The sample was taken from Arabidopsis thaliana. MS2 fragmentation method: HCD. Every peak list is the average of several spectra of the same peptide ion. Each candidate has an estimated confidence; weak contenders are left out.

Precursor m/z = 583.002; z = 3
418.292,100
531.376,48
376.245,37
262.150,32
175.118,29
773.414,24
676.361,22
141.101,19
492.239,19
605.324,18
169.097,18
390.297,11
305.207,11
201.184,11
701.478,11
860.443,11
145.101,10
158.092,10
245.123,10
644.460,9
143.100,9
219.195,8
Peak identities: 418.292 (b1), 531.376 (b2), 262.150 (y2), 175.118 (y1), 773.414 (y7), 676.361 (y6), 141.101 (internal PA-CO), 492.239 (y4), 605.324 (y5), 169.097 (internal PA), 390.297 (a1), 305.207 (whole tag), 701.478 (b4), 860.443 (y8), 158.092 (y1-NH3), 245.123 (y2-NH3), 644.460 (b3)
Ranking:
- [+304.2054]-LILGADSPAITESR (prob. 99%)
Calculated monoisotopic mass: 1745.9830 Da | Intensity explained: 84% | Bonds covered: 11 of 13 | Protein match: Aspartate aminotransferase, cytoplasmic isozyme 1 (ASP2, P46645) | Location: 85-98 | Organism: Arabidopsis thaliana